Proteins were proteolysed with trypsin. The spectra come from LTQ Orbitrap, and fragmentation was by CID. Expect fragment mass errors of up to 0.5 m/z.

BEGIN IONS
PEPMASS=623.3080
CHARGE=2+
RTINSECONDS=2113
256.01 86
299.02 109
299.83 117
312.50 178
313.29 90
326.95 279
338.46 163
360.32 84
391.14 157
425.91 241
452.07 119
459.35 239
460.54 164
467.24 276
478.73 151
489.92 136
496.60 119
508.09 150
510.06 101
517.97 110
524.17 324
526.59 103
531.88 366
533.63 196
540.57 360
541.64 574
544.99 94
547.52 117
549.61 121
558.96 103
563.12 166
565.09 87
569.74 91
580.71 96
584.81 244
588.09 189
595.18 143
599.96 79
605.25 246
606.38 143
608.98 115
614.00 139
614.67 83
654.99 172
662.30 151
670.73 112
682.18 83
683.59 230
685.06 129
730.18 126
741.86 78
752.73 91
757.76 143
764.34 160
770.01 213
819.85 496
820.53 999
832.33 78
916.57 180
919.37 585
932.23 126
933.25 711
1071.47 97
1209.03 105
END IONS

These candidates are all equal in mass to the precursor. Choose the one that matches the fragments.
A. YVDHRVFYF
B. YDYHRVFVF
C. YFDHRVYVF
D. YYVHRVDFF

D, YYVHRVDFF. For the b and y ions, the match counts are 4 for A, 2 for B, 7 for C and 13 for D.

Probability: 99%
Annotated peaks: y6 820.53, b7 933.25, y7 919.37, y8 2+ 541.64, b8 2+ 540.57, b2 326.95, b3 425.91, b4 563.12, a2 299.02